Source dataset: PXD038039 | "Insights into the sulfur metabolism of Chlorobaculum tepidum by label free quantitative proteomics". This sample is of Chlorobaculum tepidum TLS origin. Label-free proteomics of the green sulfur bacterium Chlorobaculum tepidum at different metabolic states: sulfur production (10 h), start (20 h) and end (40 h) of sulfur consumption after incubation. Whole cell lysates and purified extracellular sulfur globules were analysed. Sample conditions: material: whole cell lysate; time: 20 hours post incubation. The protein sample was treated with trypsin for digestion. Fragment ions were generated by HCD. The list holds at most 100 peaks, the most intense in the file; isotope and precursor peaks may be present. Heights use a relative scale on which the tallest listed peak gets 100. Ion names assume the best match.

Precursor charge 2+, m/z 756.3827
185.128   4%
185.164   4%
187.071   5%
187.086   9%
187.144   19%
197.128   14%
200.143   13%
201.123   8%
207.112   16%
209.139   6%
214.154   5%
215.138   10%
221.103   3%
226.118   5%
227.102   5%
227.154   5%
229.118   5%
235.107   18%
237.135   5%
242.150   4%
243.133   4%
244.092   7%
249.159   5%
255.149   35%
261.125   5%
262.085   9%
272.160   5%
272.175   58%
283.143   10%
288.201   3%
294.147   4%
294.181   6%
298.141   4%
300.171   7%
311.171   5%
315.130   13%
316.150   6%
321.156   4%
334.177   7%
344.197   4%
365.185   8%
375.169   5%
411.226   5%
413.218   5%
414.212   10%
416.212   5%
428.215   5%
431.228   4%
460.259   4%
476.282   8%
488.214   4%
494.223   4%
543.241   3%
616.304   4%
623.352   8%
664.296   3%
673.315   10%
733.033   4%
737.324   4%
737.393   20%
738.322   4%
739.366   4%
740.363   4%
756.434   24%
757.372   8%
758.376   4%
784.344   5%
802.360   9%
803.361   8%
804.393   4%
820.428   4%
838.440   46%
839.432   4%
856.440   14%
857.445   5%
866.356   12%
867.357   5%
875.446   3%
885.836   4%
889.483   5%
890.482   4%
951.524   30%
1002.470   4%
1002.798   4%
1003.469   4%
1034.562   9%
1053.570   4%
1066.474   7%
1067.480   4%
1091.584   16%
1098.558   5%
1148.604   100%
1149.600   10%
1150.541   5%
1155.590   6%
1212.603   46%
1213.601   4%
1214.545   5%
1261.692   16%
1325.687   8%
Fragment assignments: y11-CH4SO 1148.604; a2 272.175; y11 1212.603; y7 838.440; y8 951.524; y6 737.393; y10-CH4SO 1091.584; y12-CH4SO 1261.692; y11-CH4SO iso1 1149.600; b4 414.212; internal-GGM(ox) 262.085; y9-CH4SO 1034.562; y4 476.282; y12 1325.687; y5 623.352; b2 300.171; y10 1155.590; y9 1098.558; internal-LGGM(ox) 375.169; y11 iso1 1213.601; y7-H2O 820.428; b5-H2O 543.241; y2 288.201
Ranking:
1. WLGGM(ox)LTNFSTIR, probability 0.90
PTMs: oxidation on M5 | Theoretical neutral mass: 1510.7602 Da | Explained intensity: 45% | Taxon: Chlorobaculum tepidum | Neutral mass: 1510.751 Da | Order not shown by the fragments: S10-T11, I12-R13
Likely also present: TLGEQIDVPVFSIEEQDAM(ox)K/3 at m/z 755.70, with b2 215.138; b3 272.160; y2 294.147; y3 365.185; b7 757.372; b8 856.440; y7 866.356; y9 1066.474